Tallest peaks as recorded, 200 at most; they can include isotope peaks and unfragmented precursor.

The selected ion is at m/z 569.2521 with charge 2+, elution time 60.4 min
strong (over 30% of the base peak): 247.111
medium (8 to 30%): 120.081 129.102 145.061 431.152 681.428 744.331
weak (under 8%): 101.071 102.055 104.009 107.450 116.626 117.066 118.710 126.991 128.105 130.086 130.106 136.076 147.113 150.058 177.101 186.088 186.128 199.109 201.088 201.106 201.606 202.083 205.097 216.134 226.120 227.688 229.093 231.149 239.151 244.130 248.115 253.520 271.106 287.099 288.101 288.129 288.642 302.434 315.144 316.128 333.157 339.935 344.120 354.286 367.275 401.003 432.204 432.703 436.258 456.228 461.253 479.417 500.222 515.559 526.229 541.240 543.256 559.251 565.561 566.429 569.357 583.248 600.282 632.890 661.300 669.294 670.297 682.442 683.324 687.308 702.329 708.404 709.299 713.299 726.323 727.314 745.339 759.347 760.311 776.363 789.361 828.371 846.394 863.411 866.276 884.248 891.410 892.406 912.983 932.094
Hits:
  SGGNDKQGFPM - confident
Mods: none
Theoretical neutral mass: 1136.4921 Da
Bond coverage: 9 of 10
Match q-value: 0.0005
Source protein: Small ribosomal subunit protein eS6 (RPS6, P62753)
Organism: Homo sapiens
Order not fixed by the main ion series: S1-G2
Interpreted peaks:
  101.071 imm(Q)
  117.066 a2
  120.081 imm(F)
  145.061 b2
  150.058 y1
  177.101 internal-GF-CO
  186.088 internal-QG
  202.083 b3
  205.097 internal-GF
  216.134 internal-DK-CO
  229.093 internal-GGN
  244.130 internal-DK
  247.111 y2
  248.115 y2 isotope
  287.099 internal-GND
  288.101 internal-GND isotope
  288.129 a4
  316.128 b4
  333.157 internal-QGF
  344.120 internal-GGND
  431.152 b5
  461.253 internal-KQGF
  541.240 b6-H2O
  559.251 b6
  669.294 b7-H2O
  670.297 b7-H2O isotope
  687.308 b7
  726.323 b8-H2O
  727.314 b8-NH3
  744.331 b8
  745.339 b8 isotope
  891.410 b9
  892.406 b9 isotope

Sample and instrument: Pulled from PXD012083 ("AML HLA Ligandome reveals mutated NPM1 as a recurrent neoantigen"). Sample: Homo sapiens. The sample: material: peripheral blood mononuclear cells; clinical group: acute myeloid leukemia; extract: HLA-bound peptides (immunoprecipitation). Protease treatment was omitted before the peptides were measured. The experiment used HCD for fragmentation.